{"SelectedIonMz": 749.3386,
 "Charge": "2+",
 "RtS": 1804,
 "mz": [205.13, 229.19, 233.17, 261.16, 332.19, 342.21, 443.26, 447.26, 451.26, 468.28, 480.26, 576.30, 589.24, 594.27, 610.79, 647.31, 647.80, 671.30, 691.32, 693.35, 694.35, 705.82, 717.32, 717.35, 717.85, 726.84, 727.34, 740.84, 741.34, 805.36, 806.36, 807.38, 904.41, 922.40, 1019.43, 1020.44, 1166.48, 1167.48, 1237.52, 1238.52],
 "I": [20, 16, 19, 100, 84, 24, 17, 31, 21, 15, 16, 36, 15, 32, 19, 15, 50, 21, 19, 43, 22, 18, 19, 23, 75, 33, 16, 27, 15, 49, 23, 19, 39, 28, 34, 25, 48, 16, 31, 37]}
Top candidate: M[+15.9949]LAFDVNDEKNW
Certainty: 0.99
Theoretical neutral mass: 1496.6606 Da
Precursor error: +1.4 ppm
Bond coverage: 9 of 11
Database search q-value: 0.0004
Source protein: Alpha-1-acid glycoprotein 1 (ORM1, P02763)
Location: 129-140
Taxon: Homo sapiens
Measured neutral mass: 1496.663 Da
Order taken from the database: M1-L2, K10-N11
Ion assignments: 205.13 is y1 | 233.17 is a2 | 261.16 is b2 | 332.19 is b3 | 447.26 is y3 | 451.26 is a4 | 576.30 is y4 | 594.27 is b5 | 647.31 is b11²⁺ | 691.32 is y5 | 693.35 is b6 | 694.35 is b6 iso1 | 805.36 is y6 | 806.36 is y6 iso1 | 904.41 is y7 | 922.40 is b8 | 1019.43 is y8 | 1020.44 is y8 iso1 | 1166.48 is y9 | 1167.48 is y9 iso1 | 1237.52 is y10

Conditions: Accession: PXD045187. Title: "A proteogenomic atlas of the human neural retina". Organism of origin: Homo sapiens. enzyme=chymotrypsin. MS instrument: timsTOF Pro 2. Fragment tolerance: 0.5 m/z.